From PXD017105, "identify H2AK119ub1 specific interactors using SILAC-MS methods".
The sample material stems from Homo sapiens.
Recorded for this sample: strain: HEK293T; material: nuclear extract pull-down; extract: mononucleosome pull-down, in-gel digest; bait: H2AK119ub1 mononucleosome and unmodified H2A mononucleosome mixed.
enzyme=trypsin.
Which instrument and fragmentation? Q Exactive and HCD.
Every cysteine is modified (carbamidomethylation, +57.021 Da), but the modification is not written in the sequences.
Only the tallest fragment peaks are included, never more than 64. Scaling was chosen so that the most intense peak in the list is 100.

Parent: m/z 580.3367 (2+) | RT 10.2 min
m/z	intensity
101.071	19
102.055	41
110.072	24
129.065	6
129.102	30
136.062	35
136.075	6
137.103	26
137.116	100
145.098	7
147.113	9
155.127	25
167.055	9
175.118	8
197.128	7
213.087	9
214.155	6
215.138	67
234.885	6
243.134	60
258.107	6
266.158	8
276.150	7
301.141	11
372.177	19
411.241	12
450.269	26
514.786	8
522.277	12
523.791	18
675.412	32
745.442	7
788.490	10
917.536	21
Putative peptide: LEELK[+8.0142]QQQK[+8.0142], 99%
Modified residues: a heavy SILAC label on K5 and a heavy SILAC label on K9
Elemental formula: C37[13C]12H86N10[15N]4O17
Mass error: +0.8 ppm
Share of listed intensity explained: 69%
Protein match: Guanine nucleotide-binding protein-like 3 (GNL3, Q9BVP2)
Residues: 71-79
Taxon: Homo sapiens
Precursor neutral mass: 1158.659 Da
Peak identities:
101.071	19	imm. Q
102.055	41	imm. E
110.072	24	?
129.065	6	?
129.102	30	?
136.062	35	?
136.075	6	?
137.103	26	?
137.116	100	y1-H2O+
145.098	7	?
147.113	9	?
155.127	25	y1+
167.055	9	?
175.118	8	?
197.128	7	?
213.087	9	?
214.155	6	?
215.138	67	a2+
234.885	6	?
243.134	60	b2+
258.107	6	?
266.158	8	y2-NH3+
276.150	7	?
301.141	11	?
372.177	19	b3+
411.241	12	y3+
450.269	26	y7-H2O++
514.786	8	y8-H2O++
522.277	12	y4-NH3+
523.791	18	y8++
675.412	32	y5+
745.442	7	?
788.490	10	y6+
917.536	21	y7+